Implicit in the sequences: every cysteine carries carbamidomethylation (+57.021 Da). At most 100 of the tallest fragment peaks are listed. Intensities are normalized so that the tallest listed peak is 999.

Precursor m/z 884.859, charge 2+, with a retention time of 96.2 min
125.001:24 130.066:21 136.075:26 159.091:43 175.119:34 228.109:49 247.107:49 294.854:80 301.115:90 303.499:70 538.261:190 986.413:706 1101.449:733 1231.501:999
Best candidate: YTSWMNAMMDSFER
Estimated probability: 90%
Calculated mass: 1767.7055 Da | Share of listed intensity explained: 66% | Cleavages seen: 4 of 13 | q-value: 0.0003 | Measured neutral mass: 1767.703 Da
Annotated peaks: 1231.50 (y10), 986.41 (y8), 538.26 (y4), 247.11 (b2-H2O), 159.09 (imm. W), 175.12 (y1), 136.08 (imm. Y)

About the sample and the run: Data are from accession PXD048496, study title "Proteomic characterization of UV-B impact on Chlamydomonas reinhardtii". Origin (species): Chlamydomonas reinhardtii. Experimental condition: material: cells, membrane-enriched pellet; treatment: UV-B; time: 16 h; medium: High Salt Medium. Proteolysis was carried out with trypsin. Analysis was carried out on Q Exactive HF.